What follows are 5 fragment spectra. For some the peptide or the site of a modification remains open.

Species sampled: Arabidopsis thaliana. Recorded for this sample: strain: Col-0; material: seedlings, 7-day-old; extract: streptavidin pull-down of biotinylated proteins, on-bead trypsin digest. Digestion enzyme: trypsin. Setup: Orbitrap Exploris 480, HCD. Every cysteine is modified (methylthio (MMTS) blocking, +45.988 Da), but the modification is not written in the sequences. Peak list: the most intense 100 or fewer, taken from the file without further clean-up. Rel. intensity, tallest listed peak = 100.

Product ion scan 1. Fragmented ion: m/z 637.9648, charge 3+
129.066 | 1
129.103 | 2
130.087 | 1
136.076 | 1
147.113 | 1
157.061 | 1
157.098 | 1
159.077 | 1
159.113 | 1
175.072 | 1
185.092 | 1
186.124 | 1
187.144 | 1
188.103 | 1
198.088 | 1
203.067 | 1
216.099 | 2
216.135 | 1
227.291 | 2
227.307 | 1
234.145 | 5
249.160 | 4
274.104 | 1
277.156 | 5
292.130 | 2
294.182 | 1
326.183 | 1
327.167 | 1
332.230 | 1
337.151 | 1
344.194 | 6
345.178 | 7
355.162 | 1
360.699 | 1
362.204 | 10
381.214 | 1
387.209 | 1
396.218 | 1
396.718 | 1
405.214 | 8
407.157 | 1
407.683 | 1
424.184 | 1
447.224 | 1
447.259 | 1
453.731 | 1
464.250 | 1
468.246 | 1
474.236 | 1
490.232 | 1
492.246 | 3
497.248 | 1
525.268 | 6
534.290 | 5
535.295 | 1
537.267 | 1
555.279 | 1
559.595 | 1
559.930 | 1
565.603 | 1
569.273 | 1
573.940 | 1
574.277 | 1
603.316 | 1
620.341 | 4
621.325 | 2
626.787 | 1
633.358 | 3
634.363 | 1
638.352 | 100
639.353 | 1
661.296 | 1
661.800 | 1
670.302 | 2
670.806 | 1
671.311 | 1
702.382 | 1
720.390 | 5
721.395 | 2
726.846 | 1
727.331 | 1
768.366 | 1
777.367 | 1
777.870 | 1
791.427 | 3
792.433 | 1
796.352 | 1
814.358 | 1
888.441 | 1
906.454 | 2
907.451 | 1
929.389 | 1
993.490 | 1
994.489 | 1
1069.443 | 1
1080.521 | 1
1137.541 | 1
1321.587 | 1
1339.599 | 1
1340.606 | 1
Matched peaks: y1 at 147.113, y3 at 332.230, y4 at 447.259, y5 at 534.290, y6 at 633.358, y7 at 720.390, y7^2+ at 360.699, y8 at 791.427, y8^2+ at 396.218, y9 at 906.454, y9^2+ at 453.731, y10 at 993.490, y10^2+ at 497.248, y11 at 1080.521, y12 at 1137.541, y12^2+ at 569.273, y13^2+ at 626.787, y14 at 1339.599, y14^2+ at 670.302, y15^2+ at 726.846, y16^2+ at 768.366, b2 at 175.072, y1-H2O at 129.103, y1-NH3 at 130.087, y7-H2O at 702.382, y8-H2O^2+ at 387.209, y9-H2O at 888.441, y14-H2O at 1321.587, y14-H2O^2+ at 661.296, b2-H2O at 157.061, b6-H2O at 555.279, b9-H2O at 814.358, SDA internal at 274.104, ASVS internal at 345.178, y8^2+ isotope at 396.718, y5 isotope at 535.295, y6 isotope at 634.363, y14-H2O^2+ isotope at 661.800, y14^2+ isotope at 670.806, y14^2+ 2nd isotope at 671.311, y7 isotope at 721.395, y8 isotope at 792.433, y9 isotope at 907.451, y10 isotope at 994.489, y14 isotope at 1340.606
Call: SSTTT[Dehydrated]ISDGSSDASVSDGKK
Assignment confidence: 0.30
Could also be: SST[Dehydrated]TTISDGSSDASVSDGKK (prob. 0.25); SSTT[Dehydrated]TISDGSSDASVSDGKK (prob. 0.25)
The site of the modification is ambiguous.

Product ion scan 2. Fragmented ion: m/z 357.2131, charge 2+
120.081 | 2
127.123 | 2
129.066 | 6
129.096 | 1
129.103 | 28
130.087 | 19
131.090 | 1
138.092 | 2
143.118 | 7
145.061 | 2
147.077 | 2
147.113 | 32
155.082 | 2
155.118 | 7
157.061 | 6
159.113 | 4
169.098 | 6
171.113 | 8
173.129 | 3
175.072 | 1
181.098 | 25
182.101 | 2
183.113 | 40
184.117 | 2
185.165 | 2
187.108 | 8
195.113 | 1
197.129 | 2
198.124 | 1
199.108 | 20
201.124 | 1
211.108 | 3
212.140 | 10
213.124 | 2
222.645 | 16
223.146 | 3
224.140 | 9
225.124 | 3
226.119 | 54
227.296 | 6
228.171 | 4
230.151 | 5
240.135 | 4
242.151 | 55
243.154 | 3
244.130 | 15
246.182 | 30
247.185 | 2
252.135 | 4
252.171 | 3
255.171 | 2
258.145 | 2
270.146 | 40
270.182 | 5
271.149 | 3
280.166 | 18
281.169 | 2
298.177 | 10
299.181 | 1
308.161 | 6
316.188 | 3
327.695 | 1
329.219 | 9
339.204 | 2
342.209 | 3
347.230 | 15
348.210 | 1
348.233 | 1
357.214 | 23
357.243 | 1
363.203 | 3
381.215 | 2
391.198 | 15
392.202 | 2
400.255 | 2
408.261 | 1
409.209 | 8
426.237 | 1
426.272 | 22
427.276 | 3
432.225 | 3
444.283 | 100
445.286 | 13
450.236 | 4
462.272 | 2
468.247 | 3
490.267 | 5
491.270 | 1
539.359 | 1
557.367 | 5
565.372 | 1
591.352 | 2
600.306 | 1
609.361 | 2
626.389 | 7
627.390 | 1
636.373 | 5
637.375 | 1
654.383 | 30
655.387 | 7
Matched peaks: y1 at 147.113, y2 at 246.182, y3 at 347.230, y4 at 444.283, y4^2+ at 222.645, y5 at 557.367, b2 at 157.061, b3 at 270.146, b5 at 468.247, y1-H2O at 129.103, y1-NH3 at 130.087, y2-H2O at 228.171, y3-H2O at 329.219, y4-H2O at 426.272, y5-H2O at 539.359, y5-H2O^2+ at 270.182, y6-H2O at 626.389, b3-H2O at 252.135, b5-H2O at 450.236, a2 at 129.066, a3 at 242.151, prec-H2O^2+ at 348.210, prec^2+ at 357.214, PT-CO internal at 171.113, SL-CO internal at 173.129, PT-H2O internal at 181.098, SL-H2O internal at 183.113, PT internal at 199.108, SL internal at 201.124, SLP-H2O internal at 280.166, SLP internal at 298.177, y1-NH3 isotope at 131.090, PT-H2O internal isotope at 182.101, SL-H2O internal isotope at 184.117, y4^2+ isotope at 223.146, a3 isotope at 243.154, y2 isotope at 247.185, b3 isotope at 271.149, SLP-H2O internal isotope at 281.169, SLP internal isotope at 299.181, y3 isotope at 348.233, y4-H2O isotope at 427.276, y4 isotope at 445.286, y6-H2O isotope at 627.390
Call: S[Dehydrated]SLPTVK
Assignment confidence: 0.45
Could also be: SS[Dehydrated]LPTVK (prob. 0.40)
The site of the modification is ambiguous.

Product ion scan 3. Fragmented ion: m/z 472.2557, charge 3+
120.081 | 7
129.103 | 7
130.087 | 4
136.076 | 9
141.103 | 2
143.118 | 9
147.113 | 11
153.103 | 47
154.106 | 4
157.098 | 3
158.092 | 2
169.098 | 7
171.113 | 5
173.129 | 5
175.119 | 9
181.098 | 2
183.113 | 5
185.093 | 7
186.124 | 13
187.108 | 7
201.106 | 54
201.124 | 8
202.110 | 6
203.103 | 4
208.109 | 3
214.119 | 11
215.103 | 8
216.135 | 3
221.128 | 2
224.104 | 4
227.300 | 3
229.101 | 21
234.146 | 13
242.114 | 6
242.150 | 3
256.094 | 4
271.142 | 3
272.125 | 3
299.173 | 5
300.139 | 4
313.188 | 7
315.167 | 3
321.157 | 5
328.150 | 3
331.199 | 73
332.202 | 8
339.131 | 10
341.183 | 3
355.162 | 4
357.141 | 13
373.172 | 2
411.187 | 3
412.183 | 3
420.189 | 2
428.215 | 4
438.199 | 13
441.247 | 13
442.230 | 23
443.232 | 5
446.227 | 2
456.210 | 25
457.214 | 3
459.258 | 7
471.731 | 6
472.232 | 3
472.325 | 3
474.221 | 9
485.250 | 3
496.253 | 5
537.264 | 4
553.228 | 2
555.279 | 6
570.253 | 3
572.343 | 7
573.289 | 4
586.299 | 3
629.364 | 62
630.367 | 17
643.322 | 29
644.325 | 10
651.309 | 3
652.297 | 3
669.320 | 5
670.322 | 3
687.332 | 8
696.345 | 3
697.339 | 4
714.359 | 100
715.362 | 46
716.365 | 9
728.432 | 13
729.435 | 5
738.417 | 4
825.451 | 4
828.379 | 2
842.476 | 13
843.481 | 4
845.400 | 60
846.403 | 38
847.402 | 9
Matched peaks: y1 at 147.113, y2 at 234.146, y3 at 331.199, y4 at 459.258, y5 at 572.343, y6 at 629.364, y7 at 728.432, y8 at 842.476, b2 at 215.103, b3 at 272.125, b4 at 373.172, b5 at 474.221, b6 at 573.289, b7 at 687.332, y1-H2O at 129.103, y1-NH3 at 130.087, y2-H2O at 216.135, y3-H2O at 313.188, y3-H2O^2+ at 157.098, y4-H2O at 441.247, y4-NH3 at 442.230, y4-H2O^2+ at 221.128, y8-NH3 at 825.451, b4-H2O at 355.162, b5-H2O at 456.210, b6-H2O at 555.279, b7-H2O at 669.320, a2 at 187.108, a5 at 446.227, NVG internal at 271.142, GIQ internal at 299.173, TVN internal at 315.167, y3 isotope at 332.202, y4-NH3 isotope at 443.232, b5-H2O isotope at 457.214, y6 isotope at 630.367, b7-H2O isotope at 670.322, y7 isotope at 729.435, y8 isotope at 843.481
Call: VN[Deamidated]GTTVNVGIQPSK
Assignment confidence: 0.95
Monoisotopic mass: 1413.7464 Da

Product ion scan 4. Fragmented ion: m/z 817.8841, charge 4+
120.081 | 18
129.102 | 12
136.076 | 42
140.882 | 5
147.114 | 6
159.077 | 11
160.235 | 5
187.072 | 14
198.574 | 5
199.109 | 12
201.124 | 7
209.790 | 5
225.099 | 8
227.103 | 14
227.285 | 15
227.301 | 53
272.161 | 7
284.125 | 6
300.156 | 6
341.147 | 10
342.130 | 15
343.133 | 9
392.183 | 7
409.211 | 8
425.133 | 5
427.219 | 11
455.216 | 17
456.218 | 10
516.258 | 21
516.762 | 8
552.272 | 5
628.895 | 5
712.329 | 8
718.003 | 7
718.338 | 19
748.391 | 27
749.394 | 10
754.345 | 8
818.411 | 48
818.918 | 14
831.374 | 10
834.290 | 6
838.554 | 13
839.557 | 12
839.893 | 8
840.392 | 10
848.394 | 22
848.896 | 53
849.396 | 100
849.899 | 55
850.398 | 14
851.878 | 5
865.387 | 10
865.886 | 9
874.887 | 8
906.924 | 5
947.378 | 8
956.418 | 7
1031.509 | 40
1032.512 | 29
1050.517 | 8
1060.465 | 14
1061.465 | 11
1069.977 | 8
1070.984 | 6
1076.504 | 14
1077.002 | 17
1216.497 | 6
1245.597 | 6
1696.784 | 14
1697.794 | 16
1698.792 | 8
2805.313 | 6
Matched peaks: y1 at 147.114, y3 at 409.211, y6 at 748.391, y9 at 1031.509, y9^2+ at 516.258, y11 at 1245.597, b2 at 225.099, b7 at 834.290, b8 at 947.378, b9 at 1060.465, b18^2+ at 1069.977, y1-H2O at 129.102, y3-NH3 at 392.183, b15-H2O^2+ at 865.387, PAD internal at 284.125, DPLE internal at 455.216, immonium F at 120.081, immonium Y at 136.076, DPLE internal isotope at 456.218, y9^2+ isotope at 516.762, y6 isotope at 749.394, b15-H2O^2+ isotope at 865.886, y9 isotope at 1032.512, b9 isotope at 1061.465
Call: HSYSEN[Deamidated]DLLKDDEISYIDVPADPLEFDK
Assignment confidence: 0.85
Monoisotopic mass: 3267.4983 Da

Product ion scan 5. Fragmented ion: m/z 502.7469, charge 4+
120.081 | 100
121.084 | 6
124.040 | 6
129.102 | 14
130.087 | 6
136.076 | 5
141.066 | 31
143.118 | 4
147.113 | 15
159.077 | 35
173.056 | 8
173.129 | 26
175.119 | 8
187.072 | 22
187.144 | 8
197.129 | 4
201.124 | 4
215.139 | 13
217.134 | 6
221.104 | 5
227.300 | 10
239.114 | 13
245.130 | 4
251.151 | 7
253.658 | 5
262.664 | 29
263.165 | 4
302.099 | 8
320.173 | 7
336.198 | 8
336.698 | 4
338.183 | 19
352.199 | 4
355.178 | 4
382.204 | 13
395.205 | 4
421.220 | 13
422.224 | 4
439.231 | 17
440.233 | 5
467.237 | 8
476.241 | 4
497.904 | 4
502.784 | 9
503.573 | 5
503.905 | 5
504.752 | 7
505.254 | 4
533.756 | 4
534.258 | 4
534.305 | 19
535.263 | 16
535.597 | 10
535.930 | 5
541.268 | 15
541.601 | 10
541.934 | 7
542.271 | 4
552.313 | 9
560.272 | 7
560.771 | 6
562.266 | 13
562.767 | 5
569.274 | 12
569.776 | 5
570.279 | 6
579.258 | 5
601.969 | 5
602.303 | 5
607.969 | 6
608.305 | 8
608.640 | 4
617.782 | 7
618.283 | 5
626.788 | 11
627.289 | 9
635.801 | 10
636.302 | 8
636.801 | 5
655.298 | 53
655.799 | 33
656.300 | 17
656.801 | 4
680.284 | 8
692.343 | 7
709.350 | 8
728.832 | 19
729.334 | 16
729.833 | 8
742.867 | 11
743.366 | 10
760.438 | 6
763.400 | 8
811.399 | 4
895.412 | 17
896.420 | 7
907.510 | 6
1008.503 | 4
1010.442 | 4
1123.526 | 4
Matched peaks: y1 at 175.119, y8 at 1008.503, y8^2+ at 504.752, y9^2+ at 569.274, y10^2+ at 626.788, y11^2+ at 655.298, y12^2+ at 728.832, b2 at 201.124, b3 at 338.183, b4 at 439.231, b5 at 552.313, y9-H2O^2+ at 560.272, y10-H2O^2+ at 617.782, y15-H2O^2+ at 895.412, b3-H2O at 320.173, b4-H2O at 421.220, b5-H2O at 534.305, a2 at 173.129, AS-H2O internal at 141.066, AS internal at 159.077, GD internal at 173.056, TL-CO internal at 187.144, TL-H2O internal at 197.129, TL internal at 215.139, HT-H2O internal at 221.104, HT internal at 239.114, LH internal at 251.151, GDE internal at 302.099, LHT internal at 352.199, immonium F at 120.081, immonium F isotope at 121.084, b4-H2O isotope at 422.224, b4 isotope at 440.233, y8^2+ isotope at 505.254, y9-H2O^2+ isotope at 560.771, y9^2+ isotope at 569.776, y9^2+ 2nd isotope at 570.279, y10-H2O^2+ isotope at 618.283, y10^2+ isotope at 627.289, y11^2+ isotope at 655.799, y11^2+ 2nd isotope at 656.300, y11^2+ 3rd isotope at 656.801, y12^2+ isotope at 729.334, y12^2+ 2nd isotope at 729.833
Call: SLHTLFGDEWCKVASLR
Assignment confidence: 0.75